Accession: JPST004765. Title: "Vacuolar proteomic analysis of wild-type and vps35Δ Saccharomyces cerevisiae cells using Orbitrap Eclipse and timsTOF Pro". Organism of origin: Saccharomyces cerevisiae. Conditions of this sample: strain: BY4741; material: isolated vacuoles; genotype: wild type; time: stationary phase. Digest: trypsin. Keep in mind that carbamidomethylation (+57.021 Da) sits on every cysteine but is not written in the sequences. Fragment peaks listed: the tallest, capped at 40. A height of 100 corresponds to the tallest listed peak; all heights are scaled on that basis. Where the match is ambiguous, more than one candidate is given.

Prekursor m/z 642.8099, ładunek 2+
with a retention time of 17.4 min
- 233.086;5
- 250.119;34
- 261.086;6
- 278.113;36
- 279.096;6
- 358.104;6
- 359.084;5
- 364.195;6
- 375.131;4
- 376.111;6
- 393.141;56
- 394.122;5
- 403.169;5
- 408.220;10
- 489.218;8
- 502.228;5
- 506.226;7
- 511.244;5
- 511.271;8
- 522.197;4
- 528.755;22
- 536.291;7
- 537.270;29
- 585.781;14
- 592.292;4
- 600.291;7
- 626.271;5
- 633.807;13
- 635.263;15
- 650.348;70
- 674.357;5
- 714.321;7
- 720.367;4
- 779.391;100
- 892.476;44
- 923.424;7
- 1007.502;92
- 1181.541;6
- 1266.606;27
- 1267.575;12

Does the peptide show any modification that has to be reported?
No.

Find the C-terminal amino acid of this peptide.
K = lysine.

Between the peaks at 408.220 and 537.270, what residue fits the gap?
The interval measures 129.050 and matches glutamate (E), residue mass 129.043.

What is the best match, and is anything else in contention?
* NYDIELENFK 0.99

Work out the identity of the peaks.
- a(2), 250.119
- b(2)-NH3, 261.086
- b(2), 278.113
- internal YD, 279.096
- b(3)-H2O, 375.131
- b(3)-NH3, 376.111
- b(3), 393.141
- y(3), 408.220
- b(4), 506.226
- y(4), 537.270
- y(9)++, 585.781
- p-H2O++, 633.807
- b(5), 635.263
- y(5), 650.348
- y(6), 779.391
- y(7), 892.476
- y(8), 1007.502

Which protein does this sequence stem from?
Alpha-1,2-mannosyltransferase MNN2 (MNN2, P38069), residues 536 to 545.